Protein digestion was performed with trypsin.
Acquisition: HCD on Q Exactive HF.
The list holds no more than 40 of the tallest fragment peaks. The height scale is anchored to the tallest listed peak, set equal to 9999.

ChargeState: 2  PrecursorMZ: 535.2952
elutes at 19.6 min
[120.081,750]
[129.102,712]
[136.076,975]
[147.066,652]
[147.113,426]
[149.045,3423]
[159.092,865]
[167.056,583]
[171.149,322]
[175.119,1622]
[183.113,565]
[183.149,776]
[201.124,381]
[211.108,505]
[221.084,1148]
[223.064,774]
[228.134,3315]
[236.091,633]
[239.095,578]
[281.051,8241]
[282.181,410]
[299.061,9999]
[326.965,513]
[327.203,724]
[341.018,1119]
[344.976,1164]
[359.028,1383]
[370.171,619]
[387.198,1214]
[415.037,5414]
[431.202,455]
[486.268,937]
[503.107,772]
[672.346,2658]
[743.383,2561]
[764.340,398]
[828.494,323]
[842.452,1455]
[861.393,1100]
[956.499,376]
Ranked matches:
- LNVAWVPDR: near certain, 99%
Modified residues: none | Molecular formula: C49H76N14O13 | Error: +3.9 ppm | Matched intensity: 28% | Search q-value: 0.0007 | Observed mass: 1068.576 Da | Residues whose order the peaks leave open: P7-D8
Peak assignments:
159.092,imm(W)
175.119,y1
211.108,b2-NH3
228.134,b2
327.203,b3
370.171,y3-NH3
387.198,y3
486.268,y4
672.346,y5
743.383,y6
842.452,y7
956.499,y8